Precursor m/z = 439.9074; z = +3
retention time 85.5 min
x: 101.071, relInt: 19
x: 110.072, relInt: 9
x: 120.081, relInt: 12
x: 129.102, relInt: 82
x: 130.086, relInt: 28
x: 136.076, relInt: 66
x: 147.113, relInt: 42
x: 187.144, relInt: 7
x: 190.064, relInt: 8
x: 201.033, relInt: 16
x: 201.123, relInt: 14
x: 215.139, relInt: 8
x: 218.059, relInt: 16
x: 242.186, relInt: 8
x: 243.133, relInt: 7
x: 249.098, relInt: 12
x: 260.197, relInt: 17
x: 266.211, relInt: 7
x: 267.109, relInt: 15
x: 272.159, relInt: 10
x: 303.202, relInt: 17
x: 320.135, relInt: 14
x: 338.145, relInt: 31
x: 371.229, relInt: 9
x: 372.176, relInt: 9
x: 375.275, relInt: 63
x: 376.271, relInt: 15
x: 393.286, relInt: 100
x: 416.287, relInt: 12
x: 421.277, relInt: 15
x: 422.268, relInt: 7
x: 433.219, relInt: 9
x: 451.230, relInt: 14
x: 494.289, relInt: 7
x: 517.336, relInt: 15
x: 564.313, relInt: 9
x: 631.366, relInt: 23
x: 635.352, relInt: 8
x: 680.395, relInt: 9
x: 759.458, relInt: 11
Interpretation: GC(cam)LDLKLEELK (99%)
Elemental formula: C57H100N14O19S | Monoisotopic mass: 1316.7010 Da | Precursor error: -0.5 ppm | Intensity explained: 32% | Cleavages seen: 6 of 10 | Protein: Deoxynucleotidyltransferase terminal-interacting protein 1 (DNTTIP1, Q9H147) | Species: Homo sapiens | Observed mass: 1316.700 Da | Residues whose order the peaks leave open: G1-C2, D4-L5, L7-E9
Marked peaks: y1-H2O 129.10 | y1 147.11 | y1-NH3 130.09 | y5 631.37 | y2 260.20 | b2 218.06 | y6 759.46 | internal-LEE 372.18 | y3-H2O 371.23 | y2-H2O 242.19 | a2 190.06 | y8++ 494.29

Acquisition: Sample species: Homo sapiens. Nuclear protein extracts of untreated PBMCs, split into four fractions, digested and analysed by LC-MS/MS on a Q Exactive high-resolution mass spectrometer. Sample details: material: peripheral blood mononuclear cells; treatment: untreated control; extract: nuclear proteins; method: Q Exactive LC-MS/MS. The proteins were cleaved with trypsin. Fragmentation technique: HCD.